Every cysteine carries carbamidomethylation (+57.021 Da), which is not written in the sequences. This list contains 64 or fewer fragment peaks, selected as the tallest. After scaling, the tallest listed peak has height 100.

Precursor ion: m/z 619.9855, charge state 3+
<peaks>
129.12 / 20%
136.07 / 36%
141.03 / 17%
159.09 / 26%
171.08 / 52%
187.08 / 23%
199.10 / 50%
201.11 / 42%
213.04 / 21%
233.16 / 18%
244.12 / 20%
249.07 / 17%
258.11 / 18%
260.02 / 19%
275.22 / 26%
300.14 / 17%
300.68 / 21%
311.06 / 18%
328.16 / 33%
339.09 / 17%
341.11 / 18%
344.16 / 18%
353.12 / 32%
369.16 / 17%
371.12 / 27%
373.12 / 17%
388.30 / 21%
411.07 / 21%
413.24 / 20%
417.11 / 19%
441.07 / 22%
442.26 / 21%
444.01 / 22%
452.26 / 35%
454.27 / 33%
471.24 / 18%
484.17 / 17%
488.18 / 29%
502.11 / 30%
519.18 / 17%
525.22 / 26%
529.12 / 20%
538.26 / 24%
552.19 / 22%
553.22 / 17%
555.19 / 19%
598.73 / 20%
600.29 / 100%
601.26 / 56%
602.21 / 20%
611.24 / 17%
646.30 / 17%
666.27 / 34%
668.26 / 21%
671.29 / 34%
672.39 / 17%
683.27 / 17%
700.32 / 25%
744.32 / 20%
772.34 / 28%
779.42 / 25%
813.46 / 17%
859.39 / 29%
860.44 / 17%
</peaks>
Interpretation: VVELSGDIDASTAPDIQK
Certainty: 99%
Modified residues: none; Precursor error: -1.1 ppm; Matched intensity: 35%; Backbone bonds with an ion: 11 of 17; Protein's organism: Trichodesmium erythraeum; Neutral mass: 1856.935 Da
Matched peaks: 275.22 y(2); 388.30 y(3); 600.29 y(5); 300.68 y(5)^2; 671.29 y(6); 772.34 y(7); 859.39 y(8); 666.27 y(13)^2; 199.10 b(2); 328.16 b(3); 700.32 b(7); 813.46 b(8); 258.11 y(2)-NH3; 171.08 a(2); 300.14 a(3); 413.24 a(4); 672.39 y(6) iso1; 860.44 y(8) iso1

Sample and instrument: The analysed material came from Trichodesmium erythraeum IMS101. Digestion was done with trypsin. Source instrument: Orbitrap Fusion. Expect fragment mass errors of up to 0.5 m/z.